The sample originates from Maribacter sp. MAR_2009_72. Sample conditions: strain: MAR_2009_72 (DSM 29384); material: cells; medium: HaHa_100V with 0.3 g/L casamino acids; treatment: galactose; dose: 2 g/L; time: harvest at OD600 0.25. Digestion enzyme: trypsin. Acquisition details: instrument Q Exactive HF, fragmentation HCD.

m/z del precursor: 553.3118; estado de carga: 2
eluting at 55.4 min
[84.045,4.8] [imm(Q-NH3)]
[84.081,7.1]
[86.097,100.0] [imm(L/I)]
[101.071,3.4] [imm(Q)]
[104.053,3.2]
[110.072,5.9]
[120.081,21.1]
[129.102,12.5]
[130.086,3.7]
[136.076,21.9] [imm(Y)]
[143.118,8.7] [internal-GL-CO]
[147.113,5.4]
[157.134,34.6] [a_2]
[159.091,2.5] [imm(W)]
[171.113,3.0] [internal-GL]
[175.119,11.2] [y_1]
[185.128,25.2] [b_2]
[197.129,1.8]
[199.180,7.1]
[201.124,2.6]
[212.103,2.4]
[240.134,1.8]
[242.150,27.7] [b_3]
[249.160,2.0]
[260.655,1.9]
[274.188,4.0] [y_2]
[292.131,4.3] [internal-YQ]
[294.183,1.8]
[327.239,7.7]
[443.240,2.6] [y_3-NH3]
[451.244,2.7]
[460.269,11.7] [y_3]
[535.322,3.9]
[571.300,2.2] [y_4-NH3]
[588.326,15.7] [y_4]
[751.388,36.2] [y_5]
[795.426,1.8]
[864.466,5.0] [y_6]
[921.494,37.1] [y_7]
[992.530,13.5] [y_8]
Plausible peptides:
- LAGLYQWVR 0.99
Modifications: none
Explained intensity: 80%
Cleavages seen: 8 of 8
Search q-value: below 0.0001
Residues whose order the peaks leave open: none